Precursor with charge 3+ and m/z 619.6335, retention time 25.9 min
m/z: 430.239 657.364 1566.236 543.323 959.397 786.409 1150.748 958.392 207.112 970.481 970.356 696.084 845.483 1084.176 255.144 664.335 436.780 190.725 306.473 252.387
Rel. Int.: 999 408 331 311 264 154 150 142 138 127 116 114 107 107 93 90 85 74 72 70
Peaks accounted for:
- a2, 207.112
- y2-17, 255.144
- y4, 430.239
- y5, 543.323
- y6, 657.364
- y7, 786.409
- b8, 958.392
Peptide candidates:
  SFM[Oxidation]EKFGDIENISAPR - 90%
Mods: oxidation on M3
Formula: C81H125N21O27S
Calculated monoisotopic mass: 1855.8774 Da
Error: +0.7 ppm
Explained intensity: 57%
Cleavages seen: 5 of 15
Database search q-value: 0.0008
From protein: Polyadenylate-binding protein (SS50377_17927, V6LEA5)
Location: 317-332
Species: Spironucleus salmonicida
Observed mass: 1855.879 Da
Residues the ladder does not order: S1-D8, S13-R16

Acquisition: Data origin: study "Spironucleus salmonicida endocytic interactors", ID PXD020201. Species of origin: Spironucleus salmonicida. Experimental condition: extract: native anti-HA co-immunoprecipitation eluate. Cleavage enzyme: trypsin. Measurements were performed with Orbitrap Fusion Lumos as the instrument.